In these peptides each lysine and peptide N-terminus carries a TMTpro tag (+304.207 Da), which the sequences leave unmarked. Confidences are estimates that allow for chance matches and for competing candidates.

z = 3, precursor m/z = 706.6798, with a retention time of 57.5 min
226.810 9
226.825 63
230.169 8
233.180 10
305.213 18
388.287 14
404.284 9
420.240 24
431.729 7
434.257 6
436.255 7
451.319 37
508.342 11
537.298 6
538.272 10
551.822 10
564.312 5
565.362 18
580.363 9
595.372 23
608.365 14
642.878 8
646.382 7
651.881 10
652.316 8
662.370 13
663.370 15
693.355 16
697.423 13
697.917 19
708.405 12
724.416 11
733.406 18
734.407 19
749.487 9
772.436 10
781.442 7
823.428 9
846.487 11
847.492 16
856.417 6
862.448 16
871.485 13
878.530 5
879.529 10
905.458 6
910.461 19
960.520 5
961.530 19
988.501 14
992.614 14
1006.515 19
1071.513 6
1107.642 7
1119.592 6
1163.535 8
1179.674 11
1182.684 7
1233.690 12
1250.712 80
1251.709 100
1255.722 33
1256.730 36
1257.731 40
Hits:
1. MQEYTNHSDTTFALR (high, 90%)
Mods: only the fixed ones; Formula: C85[13C]7H141N23[15N]2O30S; Share of listed intensity explained: 10%; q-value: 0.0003; Neutral mass: 2117.018 Da
Fragment assignments: 708.41 = y6, 823.43 = y7, 910.46 = y8, 436.26 = b1, 564.31 = b2, 693.36 = b3, 856.42 = b4, 1071.51 = b6, 305.21 = tag ion
Further peaks fit a co-eluting peptide: DKYSISASTVGDEPLNPEHR, charge 4, m/z 706.62; its peaks: 538.27 = y4, 652.32 = y5, 862.45 = y7, 1163.54 = y10

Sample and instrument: Enzyme: trypsin. MS/MS acquired on Orbitrap Fusion Lumos.